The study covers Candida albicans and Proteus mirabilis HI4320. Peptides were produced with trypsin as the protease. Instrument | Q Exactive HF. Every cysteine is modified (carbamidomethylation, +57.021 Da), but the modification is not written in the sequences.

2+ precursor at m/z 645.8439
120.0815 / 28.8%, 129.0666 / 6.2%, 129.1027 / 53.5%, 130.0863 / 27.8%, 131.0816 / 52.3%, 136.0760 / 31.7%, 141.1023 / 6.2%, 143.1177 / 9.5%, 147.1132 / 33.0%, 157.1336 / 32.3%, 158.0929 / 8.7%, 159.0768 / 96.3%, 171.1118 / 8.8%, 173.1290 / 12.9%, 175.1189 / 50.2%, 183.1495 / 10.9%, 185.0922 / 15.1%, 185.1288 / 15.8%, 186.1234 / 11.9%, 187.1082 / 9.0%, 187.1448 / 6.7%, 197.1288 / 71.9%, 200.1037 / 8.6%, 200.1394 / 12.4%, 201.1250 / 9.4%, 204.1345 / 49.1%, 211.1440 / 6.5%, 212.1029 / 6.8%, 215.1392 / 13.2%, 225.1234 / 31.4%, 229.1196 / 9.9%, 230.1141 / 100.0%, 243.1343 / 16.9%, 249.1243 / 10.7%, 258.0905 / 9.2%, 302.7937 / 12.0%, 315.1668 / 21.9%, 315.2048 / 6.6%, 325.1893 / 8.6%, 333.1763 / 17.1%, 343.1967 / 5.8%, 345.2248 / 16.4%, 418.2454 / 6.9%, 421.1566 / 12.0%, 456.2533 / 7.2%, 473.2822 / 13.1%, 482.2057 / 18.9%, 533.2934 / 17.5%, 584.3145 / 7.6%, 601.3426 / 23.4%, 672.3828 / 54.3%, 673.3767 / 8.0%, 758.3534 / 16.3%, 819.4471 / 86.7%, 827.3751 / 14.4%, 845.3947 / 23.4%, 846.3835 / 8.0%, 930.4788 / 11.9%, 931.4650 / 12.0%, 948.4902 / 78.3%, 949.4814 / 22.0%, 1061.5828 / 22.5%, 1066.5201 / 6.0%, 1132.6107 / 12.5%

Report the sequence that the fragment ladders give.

Precursor m/z 645.8439 at 2+ works out to 1289.673 Da neutral mass.

Beginning at water plus a proton (19.018), read the y ions from the C-terminus:
y1 175.1189: +156.1011 = R
y3 345.2248: +170.1059 = perhaps A + V, or G + L/I (order unknown)
y4 473.2822: +128.0574 = Q
y5 601.3426: +128.0604 = Q
y6 672.3828: +71.0402 = A
y7 819.4471: +147.0643 = F
y8 948.4902: +129.0431 = E
y9 1061.5828: +113.0926 = L/I
y10 1132.6107: +71.0279 = A
Whole peptide (MH+) minus the last y ion: 158.07 = perhaps A + S, or G + T (order unknown)

b ladder, read from the N-terminal end, beginning with a proton (1.007):
b2 159.0768: +158.0695 = perhaps A + S, or G + T (order unknown)
b3 230.1141: +71.0373 = A
b4 343.1967: +113.0826 = L/I

Combined: (158.0695 Da)ALEFAQQ(170.1059 Da)R. These steps give only the mass of each gap. L is written for L/I.

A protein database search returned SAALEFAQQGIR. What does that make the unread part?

The gap of 158.0695 is SA, calculated 158.069.
The gap of 170.1059 is GI, calculated 170.106.
Peptide mass: 1289.673 Da (calculated).

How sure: 0.99
Assigned peaks: immonium F at 120.0815 | a(2) at 131.0816 | internal GI-CO at 143.1177 | internal AL-CO at 157.1336 | y(1)-NH3 at 158.0929 | b(2) at 159.0768 | internal GI at 171.1118 | y(1) at 175.1189 | internal AL at 185.1288 | internal AQ at 200.1037 | b(3)-H2O at 212.1029 | internal LE-CO at 215.1392 | internal LE-H2O at 225.1234 | b(3) at 230.1141 | internal LE at 243.1343 | a(4) at 315.2048 | b(4)-H2O at 325.1893 | b(4) at 343.1967 | y(3) at 345.2248 | y(4)-NH3 at 456.2533 | y(4) at 473.2822 | y(5)-NH3 at 584.3145 | y(5) at 601.3426 | y(6) at 672.3828 | y(7) at 819.4471 | y(8)-H2O at 930.4788 | y(8)-NH3 at 931.4650 | y(8) at 948.4902 | y(9) at 1061.5828 | y(10) at 1132.6107